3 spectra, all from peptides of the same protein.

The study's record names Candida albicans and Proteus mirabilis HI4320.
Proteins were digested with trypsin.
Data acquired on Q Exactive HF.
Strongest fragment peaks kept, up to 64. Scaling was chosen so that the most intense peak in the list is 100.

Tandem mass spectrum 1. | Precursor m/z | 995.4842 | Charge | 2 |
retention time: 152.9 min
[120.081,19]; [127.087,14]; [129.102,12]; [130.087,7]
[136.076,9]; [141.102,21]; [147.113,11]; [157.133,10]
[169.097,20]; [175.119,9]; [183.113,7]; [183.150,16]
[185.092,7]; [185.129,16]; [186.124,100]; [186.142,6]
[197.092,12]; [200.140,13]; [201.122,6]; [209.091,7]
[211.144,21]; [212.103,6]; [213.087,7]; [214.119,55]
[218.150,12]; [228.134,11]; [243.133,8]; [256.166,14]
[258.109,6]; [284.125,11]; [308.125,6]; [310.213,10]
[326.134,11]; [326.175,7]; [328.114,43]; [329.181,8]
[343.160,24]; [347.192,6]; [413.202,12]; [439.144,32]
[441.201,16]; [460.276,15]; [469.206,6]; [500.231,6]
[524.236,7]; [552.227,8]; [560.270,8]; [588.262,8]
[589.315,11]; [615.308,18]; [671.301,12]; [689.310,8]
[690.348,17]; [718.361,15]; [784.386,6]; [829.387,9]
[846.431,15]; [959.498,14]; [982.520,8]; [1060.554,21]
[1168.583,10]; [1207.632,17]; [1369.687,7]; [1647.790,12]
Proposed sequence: NVEPDDLFTLQEELEAK (confidence 0.99)
Marked peaks:
  120.081 immonium F
  129.102 y(1)-H2O
  130.087 y(1)-NH3
  147.113 y(1)
  185.092 internal-PD-CO
  186.124 a(2)
  197.092 b(2)-NH3
  200.140 y(2)-H2O
  201.122 y(2)-NH3
  213.087 internal-PD
  214.119 b(2)
  218.150 y(2)
  243.133 internal-EL
  258.109 internal-QE
  326.134 b(3)-NH3
  328.114 internal-PDD
  329.181 y(3)-H2O
  343.160 b(3)
  347.192 y(3)
  441.201 internal-VEPD
  460.276 y(4)
  500.231 internal-LQEE
  588.262 internal-PDDLF
  589.315 y(5)
  689.310 internal-PDDLFT
  718.361 y(6)
  829.387 y(7)-NH3
  959.498 y(8)
  1060.554 y(9)
  1207.632 y(10)
  1647.790 y(14)

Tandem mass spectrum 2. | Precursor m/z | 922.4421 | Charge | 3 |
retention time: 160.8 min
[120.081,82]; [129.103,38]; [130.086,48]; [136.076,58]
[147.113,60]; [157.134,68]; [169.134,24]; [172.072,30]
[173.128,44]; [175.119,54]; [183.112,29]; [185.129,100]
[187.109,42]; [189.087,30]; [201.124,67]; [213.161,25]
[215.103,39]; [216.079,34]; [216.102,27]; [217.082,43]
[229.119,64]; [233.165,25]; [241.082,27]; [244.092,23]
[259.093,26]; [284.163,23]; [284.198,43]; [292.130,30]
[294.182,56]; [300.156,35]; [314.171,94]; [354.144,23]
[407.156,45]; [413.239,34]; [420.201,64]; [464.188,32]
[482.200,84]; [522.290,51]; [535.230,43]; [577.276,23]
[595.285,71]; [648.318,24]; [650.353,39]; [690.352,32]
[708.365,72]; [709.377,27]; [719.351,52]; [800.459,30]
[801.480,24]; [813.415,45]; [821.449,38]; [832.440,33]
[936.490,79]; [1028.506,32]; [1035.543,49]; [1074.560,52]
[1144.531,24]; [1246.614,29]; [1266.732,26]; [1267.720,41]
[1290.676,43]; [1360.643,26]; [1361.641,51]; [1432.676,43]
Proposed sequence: ESHQILLDVLSEEEDSQYQDLFK (confidence 0.99)
Marked peaks:
  120.081 immonium F
  129.103 y(1)-H2O
  130.086 y(1)-NH3
  136.076 immonium Y
  147.113 y(1)
  189.087 a(2)
  217.082 b(2)
  294.182 y(2)
  354.144 b(3)
  407.156 internal-YQD
  464.188 b(4)-H2O
  482.200 b(4)
  522.290 y(4)
  577.276 b(5)-H2O
  595.285 b(5)
  650.353 y(5)
  690.352 b(6)-H2O
  708.365 b(6)
  813.415 y(6)
  821.449 b(7)
  936.490 b(8)
  1028.506 y(8)
  1035.543 b(9)
Looks chimeric with: ALVEANGDIELAIDNMR, 2+, precursor 922.47. Ions: y(1) 175.119, b(2) 185.129, b(3) 284.198, b(4) 413.239, y(3) 420.201, y(4) 535.230, y(5) 648.318, y(6) 719.351, y(7) 832.440, y(9) 1074.560, y(11) 1246.614

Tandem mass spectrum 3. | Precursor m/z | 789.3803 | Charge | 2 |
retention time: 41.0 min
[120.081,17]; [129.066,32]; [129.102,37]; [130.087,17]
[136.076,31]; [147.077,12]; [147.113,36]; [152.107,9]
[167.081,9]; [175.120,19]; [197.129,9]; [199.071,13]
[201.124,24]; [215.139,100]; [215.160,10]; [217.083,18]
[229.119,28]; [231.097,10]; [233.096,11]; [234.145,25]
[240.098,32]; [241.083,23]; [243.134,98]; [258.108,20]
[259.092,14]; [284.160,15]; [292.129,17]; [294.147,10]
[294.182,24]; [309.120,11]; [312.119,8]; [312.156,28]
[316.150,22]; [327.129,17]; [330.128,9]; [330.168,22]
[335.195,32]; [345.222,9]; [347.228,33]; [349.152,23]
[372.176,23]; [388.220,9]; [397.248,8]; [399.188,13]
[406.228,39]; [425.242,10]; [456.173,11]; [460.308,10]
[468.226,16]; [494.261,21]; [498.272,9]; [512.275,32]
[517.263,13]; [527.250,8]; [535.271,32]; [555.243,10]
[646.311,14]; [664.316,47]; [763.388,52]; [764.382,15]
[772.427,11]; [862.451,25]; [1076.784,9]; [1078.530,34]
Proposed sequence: LEEQSEVVEEATSK (confidence 0.99)
Marked peaks:
  129.102 y(1)-H2O
  130.087 y(1)-NH3
  147.113 y(1)
  199.071 internal-SE-H2O
  201.124 internal-EV-CO
  215.139 a(2)
  217.083 internal-SE
  229.119 internal-EV
  231.097 internal-EE-CO
  234.145 y(2)
  240.098 internal-EQ-H2O
  241.083 internal-EE-H2O
  243.134 b(2)
  258.108 internal-EQ
  259.092 internal-EE
  312.119 internal-EEA-H2O
  316.150 internal-SEV
  330.128 internal-EEA
  335.195 y(3)
  372.176 b(3)
  388.220 y(4)-H2O
  406.228 y(4)
  517.263 y(5)-H2O
  535.271 y(5)
  646.311 y(6)-H2O
  664.316 y(6)
  763.388 y(7)
  862.451 y(8)
  1078.530 y(10)

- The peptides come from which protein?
  Chromosome partition protein (mukB, B4ET39, Proteus mirabilis).

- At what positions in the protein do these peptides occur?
  LEEQSEVVEEATSK (364-377), NVEPDDLFTLQEELEAK (549-565), ESHQILLDVLSEEEDSQYQDLFK (1281-1303).

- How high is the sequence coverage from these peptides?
  The coverage comes to 54 of 1485 residues, or 4%.